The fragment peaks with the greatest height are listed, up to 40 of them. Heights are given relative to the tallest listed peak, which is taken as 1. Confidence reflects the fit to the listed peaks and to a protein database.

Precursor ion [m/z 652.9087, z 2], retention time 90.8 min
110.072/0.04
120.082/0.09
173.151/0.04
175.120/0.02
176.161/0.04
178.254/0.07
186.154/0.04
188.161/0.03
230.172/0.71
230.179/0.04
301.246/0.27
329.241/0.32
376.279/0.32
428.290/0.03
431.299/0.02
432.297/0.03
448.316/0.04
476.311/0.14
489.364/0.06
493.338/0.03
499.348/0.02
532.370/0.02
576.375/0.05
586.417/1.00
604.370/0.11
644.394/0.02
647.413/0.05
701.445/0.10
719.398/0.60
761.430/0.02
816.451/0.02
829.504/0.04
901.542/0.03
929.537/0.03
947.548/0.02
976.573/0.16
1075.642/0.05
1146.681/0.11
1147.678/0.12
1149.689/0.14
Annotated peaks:
* 120.082 = imm. F
* 230.172 = cleaved tag
* 301.246 = a1
* 329.241 = b1
* 376.279 = y1
* 448.316 = a2
* 476.311 = b2
* 489.364 = y2
* 576.375 = a3
* 586.417 = y3
* 604.370 = b3
* 644.394 = parent-NH3^2+
* 701.445 = y4
* 719.398 = b4
* 816.451 = b5
* 829.504 = y5
* 901.542 = a6
* 929.537 = b6
* 976.573 = y6
Hits: {"[+229.1629]-VFQDPLK[+229.1629]": "99%"}
PTMs: a TMT 6/10/11-plex tag on the N-terminus and a TMT 6/10/11-plex tag on K7
Precursor mass error: +9.4 ppm
Share of listed intensity explained: 81%
Protein: ABC transporter related (Dhaf_4551, B8FWQ4)
Location: 85-91

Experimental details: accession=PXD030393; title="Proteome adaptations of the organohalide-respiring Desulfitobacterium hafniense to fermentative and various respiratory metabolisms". Sample origin: Desulfitobacterium hafniense DCB-2. Sample conditions: strain: DCB-2; material: cells; extract: OFF-Gel peptide fraction; fraction: 05. Digestion enzyme: trypsin. These are HCD spectra acquired on Orbitrap Fusion Lumos.